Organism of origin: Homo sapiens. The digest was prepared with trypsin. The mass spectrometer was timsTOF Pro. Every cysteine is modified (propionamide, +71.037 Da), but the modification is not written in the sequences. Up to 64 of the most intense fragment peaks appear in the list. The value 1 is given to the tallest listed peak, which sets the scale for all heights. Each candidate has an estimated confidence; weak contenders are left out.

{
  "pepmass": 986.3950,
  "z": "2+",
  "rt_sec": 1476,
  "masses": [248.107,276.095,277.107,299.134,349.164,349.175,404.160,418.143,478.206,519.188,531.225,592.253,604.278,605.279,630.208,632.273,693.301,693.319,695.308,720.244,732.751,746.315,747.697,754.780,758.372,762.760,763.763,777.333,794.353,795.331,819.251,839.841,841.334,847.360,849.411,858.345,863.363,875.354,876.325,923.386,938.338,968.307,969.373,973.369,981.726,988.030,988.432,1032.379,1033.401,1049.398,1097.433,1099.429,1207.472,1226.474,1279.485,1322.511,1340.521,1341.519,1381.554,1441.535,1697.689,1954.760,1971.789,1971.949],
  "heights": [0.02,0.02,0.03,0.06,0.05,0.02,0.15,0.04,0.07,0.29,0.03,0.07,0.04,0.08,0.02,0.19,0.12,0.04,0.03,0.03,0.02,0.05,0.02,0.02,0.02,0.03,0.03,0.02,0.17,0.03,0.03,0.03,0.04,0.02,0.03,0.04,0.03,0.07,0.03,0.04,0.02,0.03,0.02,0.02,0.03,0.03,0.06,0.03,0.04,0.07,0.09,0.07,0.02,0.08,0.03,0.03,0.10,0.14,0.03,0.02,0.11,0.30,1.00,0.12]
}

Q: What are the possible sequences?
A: TCQDINECETTNECR (prob. 0.99)

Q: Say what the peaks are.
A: {"248.11": "a2", "349.16": "y2", "404.16": "b3", "478.21": "y3", "519.19": "b4", "531.23": "internal CQDI", "592.25": "y4", "604.28": "a5", "632.27": "b5", "693.30": "y5", "746.32": "b6", "777.33": "y6-NH3", "794.35": "y6", "839.84": "y13-H2O²⁺", "847.36": "a7", "875.35": "b7", "923.39": "y7", "1032.38": "b8-NH3", "1049.40": "b8", "1097.43": "y8", "1226.47": "y9", "1279.49": "b10", "1322.51": "y10-H2O", "1340.52": "y10", "1341.52": "y10 M+1", "1971.79": "p"}

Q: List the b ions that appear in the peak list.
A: b3, b4, b5, b6, b7, b8 and b10.